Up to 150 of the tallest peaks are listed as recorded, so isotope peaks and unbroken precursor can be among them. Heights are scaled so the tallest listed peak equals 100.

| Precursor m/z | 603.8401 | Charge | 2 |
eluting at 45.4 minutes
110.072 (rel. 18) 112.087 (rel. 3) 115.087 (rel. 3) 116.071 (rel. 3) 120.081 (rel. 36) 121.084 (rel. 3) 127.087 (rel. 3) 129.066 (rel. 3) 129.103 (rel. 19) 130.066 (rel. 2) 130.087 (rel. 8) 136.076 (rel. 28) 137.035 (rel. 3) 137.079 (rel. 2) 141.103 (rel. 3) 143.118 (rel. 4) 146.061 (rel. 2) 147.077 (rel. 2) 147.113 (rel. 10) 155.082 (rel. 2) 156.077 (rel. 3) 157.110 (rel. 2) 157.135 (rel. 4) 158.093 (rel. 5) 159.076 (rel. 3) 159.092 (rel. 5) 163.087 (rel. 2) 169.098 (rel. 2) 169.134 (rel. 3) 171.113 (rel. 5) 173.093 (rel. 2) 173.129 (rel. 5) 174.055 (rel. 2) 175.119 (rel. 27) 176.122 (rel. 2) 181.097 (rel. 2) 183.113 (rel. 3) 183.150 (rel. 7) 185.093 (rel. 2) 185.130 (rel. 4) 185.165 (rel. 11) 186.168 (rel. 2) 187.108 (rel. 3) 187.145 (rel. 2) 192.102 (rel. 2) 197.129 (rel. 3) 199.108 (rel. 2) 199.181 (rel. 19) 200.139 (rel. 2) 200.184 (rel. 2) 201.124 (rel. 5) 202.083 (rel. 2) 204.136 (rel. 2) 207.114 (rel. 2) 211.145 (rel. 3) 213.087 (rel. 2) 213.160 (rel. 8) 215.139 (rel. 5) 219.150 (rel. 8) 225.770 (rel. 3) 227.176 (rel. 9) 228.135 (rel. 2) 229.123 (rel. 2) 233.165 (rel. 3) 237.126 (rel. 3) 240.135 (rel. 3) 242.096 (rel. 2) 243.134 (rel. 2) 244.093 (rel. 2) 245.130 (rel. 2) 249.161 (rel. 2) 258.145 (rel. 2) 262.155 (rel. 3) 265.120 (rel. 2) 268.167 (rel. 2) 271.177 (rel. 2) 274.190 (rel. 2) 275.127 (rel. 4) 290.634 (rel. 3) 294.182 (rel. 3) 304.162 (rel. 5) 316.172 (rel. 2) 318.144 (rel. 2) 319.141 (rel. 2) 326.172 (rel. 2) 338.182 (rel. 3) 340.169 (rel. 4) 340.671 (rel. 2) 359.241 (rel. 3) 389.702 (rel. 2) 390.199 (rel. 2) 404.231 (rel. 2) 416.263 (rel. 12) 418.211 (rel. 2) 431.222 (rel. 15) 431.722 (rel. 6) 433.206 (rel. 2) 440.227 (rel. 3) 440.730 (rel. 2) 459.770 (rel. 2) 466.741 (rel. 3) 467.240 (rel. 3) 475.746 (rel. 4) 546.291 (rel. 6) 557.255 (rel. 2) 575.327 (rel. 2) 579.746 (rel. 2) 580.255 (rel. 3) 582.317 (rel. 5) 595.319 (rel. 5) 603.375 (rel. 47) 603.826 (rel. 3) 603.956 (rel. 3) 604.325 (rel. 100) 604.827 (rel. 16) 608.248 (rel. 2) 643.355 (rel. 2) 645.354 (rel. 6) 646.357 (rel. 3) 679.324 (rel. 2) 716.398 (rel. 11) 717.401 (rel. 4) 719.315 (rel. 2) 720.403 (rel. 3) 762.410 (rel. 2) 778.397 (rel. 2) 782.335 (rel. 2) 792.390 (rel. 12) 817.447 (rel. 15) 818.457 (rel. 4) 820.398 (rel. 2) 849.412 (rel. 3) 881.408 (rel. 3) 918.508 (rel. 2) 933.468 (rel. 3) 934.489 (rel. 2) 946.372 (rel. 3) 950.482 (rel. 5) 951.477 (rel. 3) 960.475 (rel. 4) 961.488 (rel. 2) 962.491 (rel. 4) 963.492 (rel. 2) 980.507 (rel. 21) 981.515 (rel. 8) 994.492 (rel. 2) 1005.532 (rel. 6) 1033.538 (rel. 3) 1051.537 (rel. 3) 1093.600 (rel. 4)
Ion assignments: 112.09 (imm(R-17)) | 136.08 (imm(Y)) | 137.08 (imm(Y) 13C) | 157.11 (y1-18) | 158.09 (y1-17) | 175.12 (y1) | 176.12 (y1 13C) | 199.18 (a2) | 200.18 (a2 13C) | 227.18 (b2) | 304.16 (y2) | 433.21 (y3) | 546.29 (y4) | 645.35 (y5) | 646.36 (y5 13C) | 716.40 (y6) | 717.40 (y6 13C) | 817.45 (y7) | 818.46 (y7 13C) | 962.49 (y8-18) | 963.49 (y8-18 13C) | 980.51 (y8) | 981.52 (y8 13C) | 1093.60 (y9)
Assignment: LLYTAVLEER, probability 0.99
Elemental formula: C55H91N13O17 | Calculated mass: 1205.6656 Da | Precursor error: +0.0 ppm | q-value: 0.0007 | Precursor neutral mass: 1205.666 Da | Order not shown by the fragments: none

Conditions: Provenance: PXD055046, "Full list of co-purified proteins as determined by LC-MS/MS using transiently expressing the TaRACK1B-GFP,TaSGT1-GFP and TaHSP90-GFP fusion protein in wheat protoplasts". Sample organism: Triticum aestivum. Conditions of this sample: material: protoplasts; genotype: transient expression of TaSGT1-GFP; treatment: bait TaSGT1-GFP; time: 16 h after transfection; extract: immunoprecipitation eluate. Digested with trypsin. Fragmentation method: HCD.